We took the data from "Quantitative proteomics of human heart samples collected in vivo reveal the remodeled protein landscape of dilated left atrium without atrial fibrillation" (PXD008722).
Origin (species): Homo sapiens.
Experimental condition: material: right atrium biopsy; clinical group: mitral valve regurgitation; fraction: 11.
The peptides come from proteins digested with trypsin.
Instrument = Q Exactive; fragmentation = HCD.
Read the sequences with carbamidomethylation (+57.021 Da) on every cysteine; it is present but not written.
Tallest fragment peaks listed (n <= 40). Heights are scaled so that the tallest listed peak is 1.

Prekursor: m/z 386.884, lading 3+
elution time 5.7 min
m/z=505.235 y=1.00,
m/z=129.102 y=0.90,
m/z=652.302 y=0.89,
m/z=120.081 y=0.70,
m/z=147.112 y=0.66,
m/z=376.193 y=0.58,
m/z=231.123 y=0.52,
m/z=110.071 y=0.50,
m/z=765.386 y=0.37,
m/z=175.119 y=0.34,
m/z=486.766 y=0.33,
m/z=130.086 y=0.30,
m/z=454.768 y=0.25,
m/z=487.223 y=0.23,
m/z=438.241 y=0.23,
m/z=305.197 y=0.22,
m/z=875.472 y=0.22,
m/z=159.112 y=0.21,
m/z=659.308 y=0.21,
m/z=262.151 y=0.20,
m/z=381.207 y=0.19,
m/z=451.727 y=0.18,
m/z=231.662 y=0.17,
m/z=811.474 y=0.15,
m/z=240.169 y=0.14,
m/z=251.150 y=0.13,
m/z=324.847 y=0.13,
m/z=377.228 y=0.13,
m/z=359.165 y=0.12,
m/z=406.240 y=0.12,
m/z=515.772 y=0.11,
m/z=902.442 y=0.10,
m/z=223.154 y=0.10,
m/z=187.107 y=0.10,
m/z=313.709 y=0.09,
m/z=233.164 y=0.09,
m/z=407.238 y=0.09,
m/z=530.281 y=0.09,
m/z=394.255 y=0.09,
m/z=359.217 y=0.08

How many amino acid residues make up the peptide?
The peptide has 9 residues.

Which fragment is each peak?
505.24: y4, 129.10: b2++, 652.30: y5, 120.08: imm F, 376.19: y3, 110.07: imm H, 765.39: y6, 175.12: y1, 487.22: y4-H2O, 262.15: y2, 381.21: precursor-NH3+++, 451.73: y7++, 240.17: b2-NH3, 251.15: int(HL), 377.23: b3-NH3, 359.17: y3-NH3, 515.77: y8++, 902.44: y7, 223.15: int(HL-CO), 394.26: b3

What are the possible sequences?
  KKHLFENSR - firm

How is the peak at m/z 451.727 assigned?
The signal at m/z 451.727 is annotated y7++: the last 7 residues (HLFENSR), charge 2+.

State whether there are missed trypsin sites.
The missed-cleavage count is 2, with no cut after K1 and K2.

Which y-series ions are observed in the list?
y1, y2, y3, y4, y5, y6, y7 and y8.

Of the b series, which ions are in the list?
b2 and b3.